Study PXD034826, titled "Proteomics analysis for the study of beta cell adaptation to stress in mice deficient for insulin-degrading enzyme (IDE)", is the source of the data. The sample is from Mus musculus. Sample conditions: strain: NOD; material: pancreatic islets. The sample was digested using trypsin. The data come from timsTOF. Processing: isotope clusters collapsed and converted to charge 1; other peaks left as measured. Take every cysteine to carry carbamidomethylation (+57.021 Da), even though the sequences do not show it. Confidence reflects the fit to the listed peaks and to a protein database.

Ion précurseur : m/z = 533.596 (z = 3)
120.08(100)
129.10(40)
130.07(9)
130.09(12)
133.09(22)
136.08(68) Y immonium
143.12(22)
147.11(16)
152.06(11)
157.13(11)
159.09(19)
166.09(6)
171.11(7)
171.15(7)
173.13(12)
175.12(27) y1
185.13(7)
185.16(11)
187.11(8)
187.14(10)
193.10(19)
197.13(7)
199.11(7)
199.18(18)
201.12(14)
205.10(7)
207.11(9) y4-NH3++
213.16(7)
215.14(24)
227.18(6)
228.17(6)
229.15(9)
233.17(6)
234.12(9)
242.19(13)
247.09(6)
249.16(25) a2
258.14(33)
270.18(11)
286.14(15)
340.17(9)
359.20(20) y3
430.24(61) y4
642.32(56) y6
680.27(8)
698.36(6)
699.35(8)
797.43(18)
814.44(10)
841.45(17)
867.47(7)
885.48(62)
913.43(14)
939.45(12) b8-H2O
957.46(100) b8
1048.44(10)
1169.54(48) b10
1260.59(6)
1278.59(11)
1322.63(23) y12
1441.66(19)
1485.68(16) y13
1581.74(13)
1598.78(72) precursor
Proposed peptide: LYTLVLTDPDAPSR plus a calcium ion in place of two protons (+37.947 Da), site not determined
Assignment confidence: 0.35